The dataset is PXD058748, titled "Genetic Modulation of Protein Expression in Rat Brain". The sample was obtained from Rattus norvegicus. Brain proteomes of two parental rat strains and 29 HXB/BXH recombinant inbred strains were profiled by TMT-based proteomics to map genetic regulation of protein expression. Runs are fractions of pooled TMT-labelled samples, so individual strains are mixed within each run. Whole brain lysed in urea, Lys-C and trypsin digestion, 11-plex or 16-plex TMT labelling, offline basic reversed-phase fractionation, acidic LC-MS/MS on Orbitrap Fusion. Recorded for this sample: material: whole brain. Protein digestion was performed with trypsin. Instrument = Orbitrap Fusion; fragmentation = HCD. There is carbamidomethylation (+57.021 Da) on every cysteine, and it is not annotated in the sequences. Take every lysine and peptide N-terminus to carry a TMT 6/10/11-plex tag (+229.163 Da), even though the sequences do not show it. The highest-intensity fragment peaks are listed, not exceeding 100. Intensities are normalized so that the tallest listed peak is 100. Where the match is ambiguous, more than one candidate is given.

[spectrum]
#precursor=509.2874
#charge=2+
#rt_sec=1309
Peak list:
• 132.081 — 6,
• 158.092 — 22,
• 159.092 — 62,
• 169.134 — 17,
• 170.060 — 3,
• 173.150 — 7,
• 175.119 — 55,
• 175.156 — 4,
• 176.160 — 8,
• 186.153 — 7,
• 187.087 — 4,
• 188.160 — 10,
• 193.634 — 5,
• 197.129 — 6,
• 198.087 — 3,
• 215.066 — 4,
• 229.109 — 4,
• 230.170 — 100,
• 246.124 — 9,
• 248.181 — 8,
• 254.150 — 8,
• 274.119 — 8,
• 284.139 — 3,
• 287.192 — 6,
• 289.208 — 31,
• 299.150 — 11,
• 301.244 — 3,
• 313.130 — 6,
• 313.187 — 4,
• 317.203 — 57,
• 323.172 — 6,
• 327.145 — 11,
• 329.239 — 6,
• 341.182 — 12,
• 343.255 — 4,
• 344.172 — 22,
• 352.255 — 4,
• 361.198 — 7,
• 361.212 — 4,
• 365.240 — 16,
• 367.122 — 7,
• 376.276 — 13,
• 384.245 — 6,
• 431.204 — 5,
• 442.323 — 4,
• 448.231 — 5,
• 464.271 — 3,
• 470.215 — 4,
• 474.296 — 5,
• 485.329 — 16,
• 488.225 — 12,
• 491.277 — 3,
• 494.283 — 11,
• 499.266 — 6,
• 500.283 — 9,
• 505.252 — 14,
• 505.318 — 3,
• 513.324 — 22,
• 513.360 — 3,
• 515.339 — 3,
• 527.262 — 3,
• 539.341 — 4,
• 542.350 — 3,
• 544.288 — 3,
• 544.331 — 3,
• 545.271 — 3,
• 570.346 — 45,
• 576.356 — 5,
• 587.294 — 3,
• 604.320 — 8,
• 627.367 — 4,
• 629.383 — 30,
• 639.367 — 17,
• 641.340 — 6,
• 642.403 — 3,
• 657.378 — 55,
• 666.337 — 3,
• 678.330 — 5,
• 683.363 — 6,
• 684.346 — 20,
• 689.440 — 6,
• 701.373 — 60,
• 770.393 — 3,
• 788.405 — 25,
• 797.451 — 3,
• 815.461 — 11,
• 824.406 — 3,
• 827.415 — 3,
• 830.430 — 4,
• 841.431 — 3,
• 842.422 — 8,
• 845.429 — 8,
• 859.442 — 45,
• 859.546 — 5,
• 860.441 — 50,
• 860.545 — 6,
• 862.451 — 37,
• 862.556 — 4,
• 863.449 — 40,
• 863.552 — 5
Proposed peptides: {"SPVGSWR": "99%"}
PTMs: only the fixed ones; Monoisotopic mass: 1016.5606 Da; Precursor error: -0.4 ppm; Matched intensity: 58%; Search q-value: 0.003; Order not shown by the fragments: none
Peak annotations: 158.092: y1-NH3+ | 159.092: immonium W | 169.134: int PV-CO | 175.119: y1+ | 197.129: int PV | 230.170: tag ion | 246.124: int SW-CO | 254.150: int PVG | 274.119: int SW | 289.208: a1+ | 317.203: b1+ | 341.182: int PVGS | 344.172: y2-NH3+ | 361.198: y2+ | 431.204: y3-NH3+ | 448.231: y3+ | 485.329: a3+ | 488.225: y4-NH3+ | 500.283: precursor-H2O++ | 505.252: y4+ | 513.324: b3+ | 527.262: int PVGSW | 542.350: a4+ | 570.346: b4+ | 587.294: y5-NH3+ | 604.320: y5+ | 629.383: a5+ | 639.367: b5-H2O+ | 657.378: b5+ | 683.363: y6-H2O+ | 684.346: y6-NH3+ | 701.373: y6+